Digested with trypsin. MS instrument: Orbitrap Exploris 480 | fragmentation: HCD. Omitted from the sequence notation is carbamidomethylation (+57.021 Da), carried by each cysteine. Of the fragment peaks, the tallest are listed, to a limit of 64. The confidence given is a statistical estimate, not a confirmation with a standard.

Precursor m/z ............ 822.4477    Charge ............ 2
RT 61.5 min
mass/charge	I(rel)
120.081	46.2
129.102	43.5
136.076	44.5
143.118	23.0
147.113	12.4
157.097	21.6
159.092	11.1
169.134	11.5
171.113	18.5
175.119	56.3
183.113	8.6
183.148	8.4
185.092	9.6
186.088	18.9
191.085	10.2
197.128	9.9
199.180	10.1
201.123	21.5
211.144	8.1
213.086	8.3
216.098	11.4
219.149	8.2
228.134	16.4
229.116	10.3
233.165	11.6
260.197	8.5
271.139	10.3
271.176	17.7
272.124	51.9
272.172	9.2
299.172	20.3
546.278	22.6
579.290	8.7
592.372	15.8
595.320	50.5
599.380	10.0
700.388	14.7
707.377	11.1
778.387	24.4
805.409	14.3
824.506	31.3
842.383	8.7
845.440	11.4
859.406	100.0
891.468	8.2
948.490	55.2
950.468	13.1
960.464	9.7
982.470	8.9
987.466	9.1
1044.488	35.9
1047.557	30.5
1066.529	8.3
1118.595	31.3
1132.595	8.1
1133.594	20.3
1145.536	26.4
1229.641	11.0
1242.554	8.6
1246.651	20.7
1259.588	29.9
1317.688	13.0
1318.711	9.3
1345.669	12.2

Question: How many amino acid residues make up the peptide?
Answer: It contains 17 residues.

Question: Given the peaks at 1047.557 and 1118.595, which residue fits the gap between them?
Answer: For a gap of 71.038, the match is alanine (A), with residue mass 71.037.

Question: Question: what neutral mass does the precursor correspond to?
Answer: Evaluating 2 × (m/z − 1.00728) gives 1642.881 Da.

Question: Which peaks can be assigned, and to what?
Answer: 175.12: y1 | 579.29: y5 | 778.39: y7 | 891.47: y8 | 948.49: y9 | 1047.56: y10 | 1118.60: y11 | 1246.65: y12 | 1317.69: y13 | 157.10: b2 | 129.10: a2 | 228.13: int GVA | 271.14: int AAQ | 299.17: int QAV | 120.08: imm. F

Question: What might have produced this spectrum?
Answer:
  VGVAAQAVGIAQGAFER | high, 98%